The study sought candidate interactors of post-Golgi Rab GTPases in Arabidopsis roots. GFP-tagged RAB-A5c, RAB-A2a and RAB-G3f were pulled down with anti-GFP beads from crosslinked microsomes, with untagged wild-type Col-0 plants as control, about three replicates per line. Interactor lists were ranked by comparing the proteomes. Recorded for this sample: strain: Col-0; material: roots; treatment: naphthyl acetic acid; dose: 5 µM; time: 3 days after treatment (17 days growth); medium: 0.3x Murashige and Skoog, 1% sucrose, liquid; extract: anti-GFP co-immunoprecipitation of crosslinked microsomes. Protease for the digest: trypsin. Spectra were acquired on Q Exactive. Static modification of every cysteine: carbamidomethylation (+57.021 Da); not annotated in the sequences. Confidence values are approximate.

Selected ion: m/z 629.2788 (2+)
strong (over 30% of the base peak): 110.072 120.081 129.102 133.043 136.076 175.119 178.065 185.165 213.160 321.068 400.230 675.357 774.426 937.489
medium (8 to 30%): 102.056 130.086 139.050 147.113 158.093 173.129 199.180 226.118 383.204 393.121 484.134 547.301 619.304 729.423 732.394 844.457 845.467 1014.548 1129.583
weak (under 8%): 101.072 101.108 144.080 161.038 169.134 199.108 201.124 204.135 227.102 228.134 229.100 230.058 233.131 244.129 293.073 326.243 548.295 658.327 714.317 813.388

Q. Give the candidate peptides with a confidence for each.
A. CCYVQFPQR
Posterior probability: 99%

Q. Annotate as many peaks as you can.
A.
imm Q	101.072
imm F	120.081
a1	133.043
imm Y	136.076
y1-NH3	158.093
y1	175.119
int(PQ)	226.118
int(VQ)	228.134
a2	293.073
b2	321.068
y3-NH3	383.204
y3	400.230
b3	484.134
y4	547.301
y5-NH3	658.327
y5	675.357
y6	774.426
y7	937.489

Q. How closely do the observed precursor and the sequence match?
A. That is an error of 0.0 ppm, since the calculated m/z is 629.2788.

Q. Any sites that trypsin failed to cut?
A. Zero missed sites.

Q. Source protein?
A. Probable cellulose synthase A catalytic subunit 10 [UDP-forming] (CESA10, Q9SKJ5), residues 575 to 583 (not unique: other genes encoding it, 6).

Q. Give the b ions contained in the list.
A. b2 and b3.